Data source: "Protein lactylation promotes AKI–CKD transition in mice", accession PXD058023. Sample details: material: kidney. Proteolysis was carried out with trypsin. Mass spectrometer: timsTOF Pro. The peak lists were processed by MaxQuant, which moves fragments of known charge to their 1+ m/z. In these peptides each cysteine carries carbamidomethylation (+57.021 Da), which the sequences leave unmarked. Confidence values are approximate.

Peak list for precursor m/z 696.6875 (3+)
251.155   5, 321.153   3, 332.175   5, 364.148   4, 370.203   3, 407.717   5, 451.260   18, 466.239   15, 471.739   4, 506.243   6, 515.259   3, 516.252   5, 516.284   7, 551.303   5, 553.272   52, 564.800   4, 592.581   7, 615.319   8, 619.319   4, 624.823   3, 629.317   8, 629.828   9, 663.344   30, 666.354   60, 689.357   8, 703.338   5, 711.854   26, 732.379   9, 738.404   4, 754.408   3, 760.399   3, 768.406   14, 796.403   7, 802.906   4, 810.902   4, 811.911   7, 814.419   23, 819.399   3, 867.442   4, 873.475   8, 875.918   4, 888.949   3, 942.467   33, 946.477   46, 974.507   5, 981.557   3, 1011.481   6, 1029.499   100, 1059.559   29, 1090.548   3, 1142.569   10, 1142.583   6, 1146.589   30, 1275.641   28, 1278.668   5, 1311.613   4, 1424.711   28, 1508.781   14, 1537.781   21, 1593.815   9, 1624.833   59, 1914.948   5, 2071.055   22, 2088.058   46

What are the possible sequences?
- IHK[Lactyl]PDPWLSEFLSQYR, probability 90%

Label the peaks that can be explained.
* 466.24 = y3
* 553.27 = y4
* 666.35 = y5
* 942.47 = y7
* 471.74 = y7^2+
* 1029.50 = y8
* 515.26 = y8^2+
* 1142.58 = y9
* 819.40 = y13^2+
* 251.16 = b2
* 451.26 = b3
* 663.34 = b5
* 332.18 = b5^2+
* 760.40 = b6
* 946.48 = b7
* 1059.56 = b8
* 1146.59 = b9
* 1275.64 = b10
* 711.85 = b11^2+
* 768.41 = b12^2+
* 811.91 = b13^2+
* 321.15 = y2-NH3
* 796.40 = y6-NH3
* 1011.48 = y8-H2O
* 506.24 = y8-H2O^2+
* 1311.61 = y10-NH3
* 810.90 = y13-NH3^2+
* 564.80 = b9-H2O^2+
* 629.32 = b10-H2O^2+
* 703.34 = b11-NH3^2+
* 802.91 = b13-H2O^2+
* 867.44 = b14-NH3^2+
* 2088.06 = p
* 364.15 = internal-SEF

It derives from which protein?
Peroxisomal bifunctional enzyme (Ehhadh, Q9DBM2), residues 584 to 599.

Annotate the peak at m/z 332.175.
Ion: b5^2+. m/z: 332.175. Corresponds to the first 5 residues (IHKPD), charge 2+.

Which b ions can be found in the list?
b2, b3, b5, b6, b7, b8, b9, b10, b11, b12 and b13.

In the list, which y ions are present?
y3, y4, y5, y7, y8, y9 and y13.